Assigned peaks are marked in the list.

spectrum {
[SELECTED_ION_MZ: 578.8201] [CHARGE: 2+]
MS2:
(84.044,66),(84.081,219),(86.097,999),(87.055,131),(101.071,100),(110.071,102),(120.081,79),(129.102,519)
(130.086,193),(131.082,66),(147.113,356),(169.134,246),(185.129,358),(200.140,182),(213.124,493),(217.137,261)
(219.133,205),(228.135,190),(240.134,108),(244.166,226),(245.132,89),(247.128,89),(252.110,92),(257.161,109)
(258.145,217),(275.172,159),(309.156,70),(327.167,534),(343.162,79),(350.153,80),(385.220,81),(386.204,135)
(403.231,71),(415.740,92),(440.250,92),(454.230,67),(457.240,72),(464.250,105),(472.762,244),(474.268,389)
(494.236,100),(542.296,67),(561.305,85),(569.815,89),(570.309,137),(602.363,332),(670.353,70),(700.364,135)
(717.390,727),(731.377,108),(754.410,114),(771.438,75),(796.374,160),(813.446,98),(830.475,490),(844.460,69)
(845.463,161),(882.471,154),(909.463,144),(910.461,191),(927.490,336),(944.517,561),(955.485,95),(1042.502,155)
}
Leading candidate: unassigned

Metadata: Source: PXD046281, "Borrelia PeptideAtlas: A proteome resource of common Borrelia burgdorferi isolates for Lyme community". The sample material stems from Borreliella burgdorferi. Conditions of this sample: run type: fraction series; strain: B31-5A4; extract: total proteome, high pH reversed-phase fractionation; fraction: fraction 3.